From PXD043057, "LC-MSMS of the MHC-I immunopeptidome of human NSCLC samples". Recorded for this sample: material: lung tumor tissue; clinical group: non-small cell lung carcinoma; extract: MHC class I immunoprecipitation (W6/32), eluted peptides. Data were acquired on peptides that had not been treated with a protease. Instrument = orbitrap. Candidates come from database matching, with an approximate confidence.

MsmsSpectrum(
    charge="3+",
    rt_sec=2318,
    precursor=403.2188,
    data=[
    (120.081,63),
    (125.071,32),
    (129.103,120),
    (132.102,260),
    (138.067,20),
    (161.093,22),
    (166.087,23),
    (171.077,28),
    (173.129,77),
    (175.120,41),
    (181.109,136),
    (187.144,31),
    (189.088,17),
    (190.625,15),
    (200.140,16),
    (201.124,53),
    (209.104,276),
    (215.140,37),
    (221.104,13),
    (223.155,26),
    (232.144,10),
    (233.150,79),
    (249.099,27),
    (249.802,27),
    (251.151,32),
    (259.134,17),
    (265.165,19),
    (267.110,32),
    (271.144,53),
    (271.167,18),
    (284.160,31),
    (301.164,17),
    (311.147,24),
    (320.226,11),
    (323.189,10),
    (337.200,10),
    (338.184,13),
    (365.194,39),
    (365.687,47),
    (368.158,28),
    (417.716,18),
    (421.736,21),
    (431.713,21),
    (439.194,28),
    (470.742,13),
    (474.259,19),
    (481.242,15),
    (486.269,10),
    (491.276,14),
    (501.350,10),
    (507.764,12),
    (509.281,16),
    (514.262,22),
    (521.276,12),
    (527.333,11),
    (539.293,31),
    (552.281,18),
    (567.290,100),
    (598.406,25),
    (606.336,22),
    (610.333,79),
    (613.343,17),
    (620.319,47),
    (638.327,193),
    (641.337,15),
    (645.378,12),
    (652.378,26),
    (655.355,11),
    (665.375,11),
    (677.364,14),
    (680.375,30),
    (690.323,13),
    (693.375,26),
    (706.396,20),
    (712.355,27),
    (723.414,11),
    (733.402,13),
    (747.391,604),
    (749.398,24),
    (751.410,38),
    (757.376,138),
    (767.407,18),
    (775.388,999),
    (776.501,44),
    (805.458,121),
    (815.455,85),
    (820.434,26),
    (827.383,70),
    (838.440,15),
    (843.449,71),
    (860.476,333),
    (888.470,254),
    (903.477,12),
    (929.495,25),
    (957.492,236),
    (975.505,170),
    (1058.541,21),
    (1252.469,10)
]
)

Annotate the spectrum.
mz,ion
132.102,y1
233.150,y2
209.104,b2
337.200,b3
509.281,b5
638.327,b6
775.388,b7
888.470,b8
975.505,b9
215.140,y2-H2O
491.276,b5-H2O
620.319,b6-H2O
757.376,b7-H2O
957.492,b9-H2O
1058.541,b10-H2O
181.109,a2
610.333,a6
747.391,a7
860.476,a8
161.093,internal-ST-CO
171.077,internal-ST-H2O
173.129,internal-LS-CO
189.088,internal-ST
200.140,internal-AK
201.124,internal-LS
223.155,internal-HL-CO
249.099,internal-EH-H2O
251.151,internal-HL
267.110,internal-EH
338.184,internal-HLS
368.158,internal-TEH
439.194,internal-ATEH
481.242,internal-TEHL

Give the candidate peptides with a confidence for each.
HAKATEHLSTL [99%]